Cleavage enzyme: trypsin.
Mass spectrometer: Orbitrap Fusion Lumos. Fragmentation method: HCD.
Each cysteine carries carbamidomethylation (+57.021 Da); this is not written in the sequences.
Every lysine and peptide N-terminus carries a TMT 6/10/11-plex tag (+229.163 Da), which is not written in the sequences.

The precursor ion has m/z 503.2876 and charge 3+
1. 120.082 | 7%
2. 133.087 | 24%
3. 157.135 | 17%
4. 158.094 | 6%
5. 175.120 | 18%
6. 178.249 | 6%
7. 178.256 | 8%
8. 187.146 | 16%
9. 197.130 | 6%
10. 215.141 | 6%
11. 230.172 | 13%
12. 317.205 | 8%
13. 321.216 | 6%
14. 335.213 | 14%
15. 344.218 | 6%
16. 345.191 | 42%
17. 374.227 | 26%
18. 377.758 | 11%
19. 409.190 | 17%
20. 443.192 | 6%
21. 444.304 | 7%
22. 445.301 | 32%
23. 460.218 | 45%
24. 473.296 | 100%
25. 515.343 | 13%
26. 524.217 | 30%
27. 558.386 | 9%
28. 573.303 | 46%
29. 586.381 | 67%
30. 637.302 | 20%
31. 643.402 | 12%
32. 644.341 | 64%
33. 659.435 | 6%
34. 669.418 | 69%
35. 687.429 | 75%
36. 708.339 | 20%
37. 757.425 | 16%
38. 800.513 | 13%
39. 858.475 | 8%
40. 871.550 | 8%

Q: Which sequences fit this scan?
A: {"SGVLTLALDSM[Oxidation]R": "very high, 99%"}

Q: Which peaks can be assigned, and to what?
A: 158.094 [y1-NH3] | 175.120 [y1] | 187.146 [int LT-CO] | 197.130 [int LT-H2O] | 215.141 [int LT] | 230.172 [cleaved tag] | 317.205 [b1] | 345.191 [y3-CH4SO] | 374.227 [b2] | 409.190 [y3] | 445.301 [a3] | 460.218 [y4-CH4SO] | 473.296 [b3] | 524.217 [y4] | 558.386 [a4] | 573.303 [y5-CH4SO] | 586.381 [b4] | 637.302 [y5] | 644.341 [y6-CH4SO] | 659.435 [a5] | 669.418 [b5-H2O] | 687.429 [b5] | 708.339 [y6] | 757.425 [y7-CH4SO] | 800.513 [b6] | 858.475 [y8-CH4SO] | 871.550 [b7]

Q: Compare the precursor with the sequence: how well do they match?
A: By calculation the m/z is 503.2832, which means an error of +8.7 ppm.

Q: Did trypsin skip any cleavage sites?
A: It has none.

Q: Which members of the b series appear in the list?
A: b1, b2, b3, b4, b5, b6 and b7.